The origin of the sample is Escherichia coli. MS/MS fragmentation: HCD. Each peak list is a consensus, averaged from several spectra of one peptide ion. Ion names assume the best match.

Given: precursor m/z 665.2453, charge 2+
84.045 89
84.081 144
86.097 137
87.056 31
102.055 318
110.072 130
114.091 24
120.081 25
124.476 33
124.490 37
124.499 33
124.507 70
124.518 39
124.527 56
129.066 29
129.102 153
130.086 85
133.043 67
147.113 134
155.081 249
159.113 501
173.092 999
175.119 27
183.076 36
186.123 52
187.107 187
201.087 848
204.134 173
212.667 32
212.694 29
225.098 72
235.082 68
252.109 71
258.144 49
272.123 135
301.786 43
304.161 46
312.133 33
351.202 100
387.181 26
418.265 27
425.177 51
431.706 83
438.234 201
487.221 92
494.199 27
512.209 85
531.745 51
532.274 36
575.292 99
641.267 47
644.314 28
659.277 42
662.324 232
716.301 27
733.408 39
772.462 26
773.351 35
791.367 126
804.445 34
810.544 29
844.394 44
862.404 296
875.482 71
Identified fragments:
147.113: y1
201.087: b2
272.123: b3
129.102: y1-18
130.086: y1-17
183.076: b2-18
173.092: a2
84.045: Imm-E-18
84.081: Imm-K-17
86.097: Imm-L/I
102.055: Imm-E
Peptide call: AEAES(ph)MY(ph)QIK (0.90)
Modified residues: phosphorylation on S5 and phosphorylation on Y7
Monoisotopic mass: 1328.4761 Da
Explained intensity: 43%
Bonds covered: 3 of 9